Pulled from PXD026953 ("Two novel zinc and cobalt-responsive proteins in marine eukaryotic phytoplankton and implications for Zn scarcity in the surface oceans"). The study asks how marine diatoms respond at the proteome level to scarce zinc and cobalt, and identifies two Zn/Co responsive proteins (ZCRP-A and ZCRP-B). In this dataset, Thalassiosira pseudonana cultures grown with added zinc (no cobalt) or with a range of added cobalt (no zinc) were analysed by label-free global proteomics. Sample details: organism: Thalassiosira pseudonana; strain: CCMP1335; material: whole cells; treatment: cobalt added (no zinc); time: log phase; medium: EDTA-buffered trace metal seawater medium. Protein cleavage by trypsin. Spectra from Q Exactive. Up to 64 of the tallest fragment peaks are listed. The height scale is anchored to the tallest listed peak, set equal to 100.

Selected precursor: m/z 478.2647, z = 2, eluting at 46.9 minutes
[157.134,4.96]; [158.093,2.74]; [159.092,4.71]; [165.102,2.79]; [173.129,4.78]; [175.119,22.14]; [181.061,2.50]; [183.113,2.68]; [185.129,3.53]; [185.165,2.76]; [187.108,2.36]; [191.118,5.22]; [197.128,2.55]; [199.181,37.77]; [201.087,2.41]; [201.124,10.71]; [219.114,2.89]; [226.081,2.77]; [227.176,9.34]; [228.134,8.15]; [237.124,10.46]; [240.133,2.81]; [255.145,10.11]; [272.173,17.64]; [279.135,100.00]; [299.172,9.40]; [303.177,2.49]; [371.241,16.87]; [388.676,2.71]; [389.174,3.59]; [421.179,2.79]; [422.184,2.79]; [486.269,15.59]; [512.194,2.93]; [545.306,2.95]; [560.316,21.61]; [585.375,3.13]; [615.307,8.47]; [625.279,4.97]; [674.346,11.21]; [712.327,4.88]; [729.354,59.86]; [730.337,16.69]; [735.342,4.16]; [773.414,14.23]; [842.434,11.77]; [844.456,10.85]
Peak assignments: y(1) at 175.119 | y(2) at 272.173 | y(3) at 371.241 | y(4) at 486.269 | y(5) at 615.307 | y(6) at 729.354 | y(7) at 842.434 | b(2) at 227.176 | y(1)-NH3 at 158.093 | y(2)-NH3 at 255.145 | y(6)-NH3 at 712.327 | a(2) at 199.181 | int VP at 197.128 | int LN at 228.134
ID: LLNEDVPR
Confidence: 99%
Modifications: none | Monoisotopic mass: 954.5134 Da | Precursor mass error: +1.5 ppm | Backbone bonds with an ion: 7 of 7 | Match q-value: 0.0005 | Observed mass: 954.515 Da | Residues the ladder does not order: none